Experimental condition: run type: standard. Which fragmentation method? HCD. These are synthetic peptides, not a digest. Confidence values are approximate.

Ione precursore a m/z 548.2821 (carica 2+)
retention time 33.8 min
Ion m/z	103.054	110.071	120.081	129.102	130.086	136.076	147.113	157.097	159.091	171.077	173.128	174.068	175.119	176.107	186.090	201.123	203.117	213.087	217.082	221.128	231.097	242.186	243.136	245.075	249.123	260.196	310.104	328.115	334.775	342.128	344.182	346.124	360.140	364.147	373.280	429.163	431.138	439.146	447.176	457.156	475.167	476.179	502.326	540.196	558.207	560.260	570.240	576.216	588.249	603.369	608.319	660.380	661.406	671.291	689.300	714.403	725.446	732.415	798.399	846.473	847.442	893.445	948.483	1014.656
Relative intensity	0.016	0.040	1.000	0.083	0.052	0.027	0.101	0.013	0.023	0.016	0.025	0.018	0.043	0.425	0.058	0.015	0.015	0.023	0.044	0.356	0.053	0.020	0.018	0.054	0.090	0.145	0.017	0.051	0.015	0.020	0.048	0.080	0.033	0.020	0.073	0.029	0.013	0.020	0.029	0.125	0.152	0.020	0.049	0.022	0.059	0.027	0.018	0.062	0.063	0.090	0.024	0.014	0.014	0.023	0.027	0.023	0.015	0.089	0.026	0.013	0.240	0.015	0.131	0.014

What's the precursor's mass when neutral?
1094.550 Da; that is (m/z − 1.00728) times 2.

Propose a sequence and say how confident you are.
FTDETEILK [99%]

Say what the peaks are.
[(147.113, "y1"), (260.196, "y2"), (373.280, "y3"), (502.326, "y4"), (603.369, "y5"), (732.415, "y6"), (847.442, "y7"), (948.483, "y8"), (249.123, "b2"), (364.147, "b3"), (129.102, "y1-H2O"), (130.086, "y1-NH3"), (242.186, "y2-H2O"), (714.403, "y6-H2O"), (221.128, "a2"), (213.087, "int ET-H2O"), (217.082, "int TD"), (231.097, "int ET"), (243.136, "int EI"), (245.075, "int DE"), (328.115, "int TDE-H2O"), (342.128, "int ETE-H2O"), (344.182, "int TEI"), (346.124, "int TDE"), (360.140, "int ETE"), (475.167, "int DETE"), (120.081, "imm. F")]

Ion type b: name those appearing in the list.
b2 and b3.

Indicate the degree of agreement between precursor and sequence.
m/z (calc) = 548.2821; error = +0.1 ppm.